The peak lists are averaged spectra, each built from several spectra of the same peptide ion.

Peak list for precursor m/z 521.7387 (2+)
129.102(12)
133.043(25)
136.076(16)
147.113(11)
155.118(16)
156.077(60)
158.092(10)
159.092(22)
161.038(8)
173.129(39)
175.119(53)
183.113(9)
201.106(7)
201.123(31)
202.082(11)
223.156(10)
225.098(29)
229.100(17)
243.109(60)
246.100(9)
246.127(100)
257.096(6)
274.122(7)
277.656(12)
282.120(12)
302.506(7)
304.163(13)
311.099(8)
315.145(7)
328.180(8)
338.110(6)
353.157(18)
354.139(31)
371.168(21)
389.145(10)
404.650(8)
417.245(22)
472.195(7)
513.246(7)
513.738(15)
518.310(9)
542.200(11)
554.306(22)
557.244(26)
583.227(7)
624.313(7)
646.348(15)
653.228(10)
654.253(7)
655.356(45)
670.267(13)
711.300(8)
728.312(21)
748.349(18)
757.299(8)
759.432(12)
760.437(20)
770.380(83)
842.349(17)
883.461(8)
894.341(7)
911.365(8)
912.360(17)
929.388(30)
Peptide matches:
* ISNGNWQSH | 99%
Modifications: none | Chemical formula: C44H63N15O15 | Monoisotopic mass: 1041.4628 Da | Intensity explained: 37% | Bond coverage: 7 of 8 | Protein: Bifunctional protein PutA (putA, P09546) | Position in protein: 189-197 | Stretches of unproven order: G4-N5
Peaks accounted for: 156.077 [y1]; 159.092 [immonium W]; 173.129 [a2]; 183.113 [b2-H2O]; 201.123 [b2]; 225.098 [y2-H2O]; 243.109 [y2]; 353.157 [y3-H2O]; 354.139 [y3-NH3]; 371.168 [y3]; 472.195 [int(NGNW)]; 557.244 [y4]; 728.312 [y6]; 842.349 [y7]; 911.365 [y8-H2O]; 912.360 [y8-NH3]; 929.388 [y8]

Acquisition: Material from Escherichia coli was analysed. Dissociation method: HCD.